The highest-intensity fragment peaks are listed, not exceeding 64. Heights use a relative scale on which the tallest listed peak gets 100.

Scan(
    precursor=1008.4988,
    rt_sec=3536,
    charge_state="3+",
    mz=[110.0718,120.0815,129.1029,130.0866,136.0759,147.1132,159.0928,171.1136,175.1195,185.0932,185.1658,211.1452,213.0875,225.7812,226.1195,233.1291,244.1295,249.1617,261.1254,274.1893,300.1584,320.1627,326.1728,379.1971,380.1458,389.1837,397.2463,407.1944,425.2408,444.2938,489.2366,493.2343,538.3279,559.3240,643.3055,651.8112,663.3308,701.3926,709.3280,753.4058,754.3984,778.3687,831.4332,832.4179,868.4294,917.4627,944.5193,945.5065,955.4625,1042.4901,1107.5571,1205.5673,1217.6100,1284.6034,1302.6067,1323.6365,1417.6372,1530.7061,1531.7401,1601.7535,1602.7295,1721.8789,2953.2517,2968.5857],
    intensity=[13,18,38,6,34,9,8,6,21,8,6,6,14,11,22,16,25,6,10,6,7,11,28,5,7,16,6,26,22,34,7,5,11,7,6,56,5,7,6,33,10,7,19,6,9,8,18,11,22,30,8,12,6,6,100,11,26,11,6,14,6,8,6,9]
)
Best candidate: DKYPDIVIYTDVALDPYSSDGHDGIVR (45%); else DKYPDLVIYTDVALDPYSSDGHDGIVR (45%)
I/L variants: identical fragment masses.
Measured neutral mass: 3022.475 Da
Fragment assignments (best match):
| m/z | ion |
|---|---|
| 1302.6067 | y12+ |
| 651.8112 | y12++ |
| 444.2938 | y4+ |
| 136.0759 | Y immonium |
| 753.4058 | y7+ |
| 1042.4901 | y10+ |
| 326.1728 | PDI internal |
| 407.1944 | b3+ |
| 1417.6372 | y13+ |
| 244.1295 | b2+ |
| 955.4625 | y9+ |
| 226.1195 | b2-H2O+ |
| 425.2408 | PDIV internal |
| 175.1195 | y1+ |
| 831.4332 | b7+ |
| 944.5193 | b8+ |
| 233.1291 | YP-CO internal |
| 389.1837 | b3-H2O+ |
| 1601.7535 | y15+ |
| 213.0875 | PD internal |
| 110.0718 | H immonium |
| 1205.5673 | y11+ |
| 1530.7061 | y14+ |
| 538.3279 | PDIVI internal |
| 1323.6365 | b11+ |
| 261.1254 | YP internal |
| 868.4294 | y8+ |
| 1107.5571 | b9+ |
| 1721.8789 | b15+ |
| 185.0932 | PD-CO internal |
| 701.3926 | PDIVIY internal |
| 559.3240 | y5+ |
| 300.1584 | ALD internal |
| 380.1458 | YTD internal |
| 489.2366 | YPDI internal |
| 1284.6034 | y12-H2O+ |
| 643.3055 | y12-NH3++ |
| 171.1136 | VA internal |
| 709.3280 | y13++ |
| 274.1893 | y2+ |
| 379.1971 | a3+ |
| 493.2343 | IYTD internal |

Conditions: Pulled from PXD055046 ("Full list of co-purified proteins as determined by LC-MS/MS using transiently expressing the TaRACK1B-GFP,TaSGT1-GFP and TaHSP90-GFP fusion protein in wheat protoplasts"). Sample from Triticum aestivum. GFP-tagged wheat proteins TaRACK1B, TaSGT1 and TaHSP90 were transiently expressed in wheat protoplasts and immunoprecipitated to identify their co-purifying interacting proteins by LC-MS/MS. Each run holds the pull-down of one bait protein. Digestion protease: trypsin. The data were collected using HCD fragmentation.